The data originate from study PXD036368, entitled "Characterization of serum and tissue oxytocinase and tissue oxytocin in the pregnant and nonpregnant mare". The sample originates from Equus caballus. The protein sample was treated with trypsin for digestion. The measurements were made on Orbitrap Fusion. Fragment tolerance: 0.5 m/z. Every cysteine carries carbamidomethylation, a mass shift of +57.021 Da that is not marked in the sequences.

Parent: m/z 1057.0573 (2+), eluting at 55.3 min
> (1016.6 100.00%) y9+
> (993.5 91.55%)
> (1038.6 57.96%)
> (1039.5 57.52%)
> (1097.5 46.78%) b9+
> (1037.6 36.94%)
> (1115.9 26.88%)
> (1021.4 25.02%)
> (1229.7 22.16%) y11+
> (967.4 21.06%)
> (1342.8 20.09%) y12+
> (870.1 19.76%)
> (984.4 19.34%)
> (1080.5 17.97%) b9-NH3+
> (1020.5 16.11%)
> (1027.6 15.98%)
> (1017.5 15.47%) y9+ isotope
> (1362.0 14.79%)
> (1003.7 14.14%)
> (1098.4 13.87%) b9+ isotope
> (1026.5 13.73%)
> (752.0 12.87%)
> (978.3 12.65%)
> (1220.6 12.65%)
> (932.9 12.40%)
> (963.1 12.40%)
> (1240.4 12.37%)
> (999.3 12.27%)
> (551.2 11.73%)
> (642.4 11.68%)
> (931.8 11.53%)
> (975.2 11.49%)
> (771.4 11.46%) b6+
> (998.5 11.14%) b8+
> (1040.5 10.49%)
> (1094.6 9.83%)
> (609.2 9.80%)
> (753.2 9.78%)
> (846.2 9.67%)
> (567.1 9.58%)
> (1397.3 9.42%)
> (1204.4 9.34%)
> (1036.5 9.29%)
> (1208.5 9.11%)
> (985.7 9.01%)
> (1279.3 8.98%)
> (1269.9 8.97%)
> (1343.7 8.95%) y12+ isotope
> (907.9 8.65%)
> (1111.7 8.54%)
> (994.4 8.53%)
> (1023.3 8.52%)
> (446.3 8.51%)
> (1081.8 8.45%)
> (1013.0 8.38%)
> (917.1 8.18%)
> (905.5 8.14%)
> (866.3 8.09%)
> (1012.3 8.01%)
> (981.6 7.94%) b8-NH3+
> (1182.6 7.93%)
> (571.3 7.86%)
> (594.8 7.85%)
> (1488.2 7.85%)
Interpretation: M[Oxidation]FTDFILNVPM[Oxidation]GLLTIQK [toss-up, 60%]
Observed mass: 2112.100 Da